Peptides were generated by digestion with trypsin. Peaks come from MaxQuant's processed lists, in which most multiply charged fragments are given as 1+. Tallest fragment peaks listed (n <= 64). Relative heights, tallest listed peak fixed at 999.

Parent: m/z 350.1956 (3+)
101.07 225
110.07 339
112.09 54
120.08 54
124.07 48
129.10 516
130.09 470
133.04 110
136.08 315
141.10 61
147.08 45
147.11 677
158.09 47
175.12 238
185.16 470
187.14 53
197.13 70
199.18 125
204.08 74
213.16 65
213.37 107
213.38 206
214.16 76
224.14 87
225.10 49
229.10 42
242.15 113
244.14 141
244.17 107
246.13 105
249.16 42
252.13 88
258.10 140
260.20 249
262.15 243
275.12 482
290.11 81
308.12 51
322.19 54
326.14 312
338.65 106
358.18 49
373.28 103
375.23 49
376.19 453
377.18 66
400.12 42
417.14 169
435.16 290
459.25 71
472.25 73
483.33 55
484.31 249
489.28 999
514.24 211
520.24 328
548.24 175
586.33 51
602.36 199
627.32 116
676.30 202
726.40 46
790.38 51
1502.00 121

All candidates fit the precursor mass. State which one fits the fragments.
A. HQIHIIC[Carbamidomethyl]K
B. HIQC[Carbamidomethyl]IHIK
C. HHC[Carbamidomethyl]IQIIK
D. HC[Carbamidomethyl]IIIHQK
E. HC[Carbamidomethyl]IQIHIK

C

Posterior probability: 0.99
Assignments: y1 at 147.11 | y2 at 260.20 | y3 at 373.28 | y3^2 at 187.14 | b2 at 275.12 | b3 at 435.16 | b4 at 548.24 | b5 at 676.30 | b5^2 at 338.65 | y1-18 at 129.10 | y1-17 at 130.09 | y4-18 at 483.33 | y4-17 at 484.31 | b3-18 at 417.14 | a4 at 520.24 | Q immonium at 101.07 | H immonium at 110.07 | C(cam) immonium at 133.04